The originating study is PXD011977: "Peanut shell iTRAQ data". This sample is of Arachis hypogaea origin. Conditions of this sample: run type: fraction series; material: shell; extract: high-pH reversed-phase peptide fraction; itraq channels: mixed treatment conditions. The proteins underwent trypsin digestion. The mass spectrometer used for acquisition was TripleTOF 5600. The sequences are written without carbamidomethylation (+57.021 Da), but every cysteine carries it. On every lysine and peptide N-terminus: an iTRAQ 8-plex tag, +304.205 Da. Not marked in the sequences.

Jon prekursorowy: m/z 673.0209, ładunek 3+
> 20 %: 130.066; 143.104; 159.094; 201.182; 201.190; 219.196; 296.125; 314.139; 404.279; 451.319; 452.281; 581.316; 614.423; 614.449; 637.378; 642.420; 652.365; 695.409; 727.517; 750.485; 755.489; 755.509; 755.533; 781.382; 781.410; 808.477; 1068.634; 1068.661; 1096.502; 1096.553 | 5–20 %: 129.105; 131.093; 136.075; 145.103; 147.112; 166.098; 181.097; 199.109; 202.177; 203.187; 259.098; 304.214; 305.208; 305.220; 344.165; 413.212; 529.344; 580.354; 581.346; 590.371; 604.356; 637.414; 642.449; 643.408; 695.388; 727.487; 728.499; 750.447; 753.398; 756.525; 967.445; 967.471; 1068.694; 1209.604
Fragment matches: y1+ at 451.319; y2+ at 580.354; y3+ at 695.388; y4+ at 808.477; b1+ at 452.281; b2+ at 581.316; b3+ at 652.365; b4+ at 781.410; b5+ at 967.471; b7+ at 1209.604; immonium W at 159.094
Suggested sequence: FEAEWELLDEK [99%]
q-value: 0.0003 | Precursor neutral mass: 2016.041 Da